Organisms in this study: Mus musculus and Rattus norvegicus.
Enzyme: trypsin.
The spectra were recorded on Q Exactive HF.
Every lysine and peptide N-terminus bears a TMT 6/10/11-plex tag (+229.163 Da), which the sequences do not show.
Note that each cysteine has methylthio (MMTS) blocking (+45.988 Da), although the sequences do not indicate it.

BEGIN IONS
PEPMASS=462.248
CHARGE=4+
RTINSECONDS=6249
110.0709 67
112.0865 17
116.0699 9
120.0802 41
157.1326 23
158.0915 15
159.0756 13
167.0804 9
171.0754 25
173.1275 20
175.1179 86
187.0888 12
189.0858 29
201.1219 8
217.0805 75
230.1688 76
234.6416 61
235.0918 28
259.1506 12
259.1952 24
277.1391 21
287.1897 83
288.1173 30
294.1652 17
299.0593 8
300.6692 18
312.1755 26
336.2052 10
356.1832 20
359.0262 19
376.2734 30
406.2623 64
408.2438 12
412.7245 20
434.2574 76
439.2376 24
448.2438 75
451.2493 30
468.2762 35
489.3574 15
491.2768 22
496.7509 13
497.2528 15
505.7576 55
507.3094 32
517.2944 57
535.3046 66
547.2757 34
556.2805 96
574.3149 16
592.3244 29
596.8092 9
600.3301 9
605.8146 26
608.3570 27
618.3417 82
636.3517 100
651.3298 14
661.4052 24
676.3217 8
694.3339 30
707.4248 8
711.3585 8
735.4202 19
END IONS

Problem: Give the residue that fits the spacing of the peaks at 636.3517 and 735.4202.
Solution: Observed difference: 99.0685. Matching residue: valine (V). Residue mass: 99.0684.

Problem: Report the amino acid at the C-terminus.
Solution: R = arginine.

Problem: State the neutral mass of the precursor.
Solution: 1844.963 Da, which is the difference m/z − 1.00728 multiplied by 4.

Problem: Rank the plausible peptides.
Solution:
#1 GFTTVTDAIGADHRR (prob. 0.99)

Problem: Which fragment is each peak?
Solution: y1 = 175.1179; y3 = 468.2762; y3^2+ = 234.6416; y6 = 711.3585; y6^2+ = 356.1832; y7^2+ = 412.7245; y8^2+ = 448.2438; y9^2+ = 505.7576; y10^2+ = 556.2805; y11^2+ = 605.8146; b1 = 287.1897; b2 = 434.2574; b3 = 535.3046; b4 = 636.3517; b5 = 735.4202; y1-17 = 158.0915; y3-17 = 451.2493; y6-17 = 694.3339; y8-18^2+ = 439.2376; y9-18^2+ = 496.7509; y10-18^2+ = 547.2757; y11-18^2+ = 596.8092; b3-18 = 517.2944; b4-18 = 618.3417; a1 = 259.1952; a2 = 406.2623; a3 = 507.3094; a4 = 608.3570; a5 = 707.4248; int. TV-28 = 173.1275; int. TD-28 = 189.0858; int. TV = 201.1219; int. TD = 217.0805; int. TDA = 288.1173; int. HR = 294.1652; imm. H = 110.0709; imm. R-17 = 112.0865; imm. F = 120.0802; cleaved tag = 230.1688; y9-18^2+ isotope = 497.2528

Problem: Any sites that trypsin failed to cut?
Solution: 1 left uncut: after R14.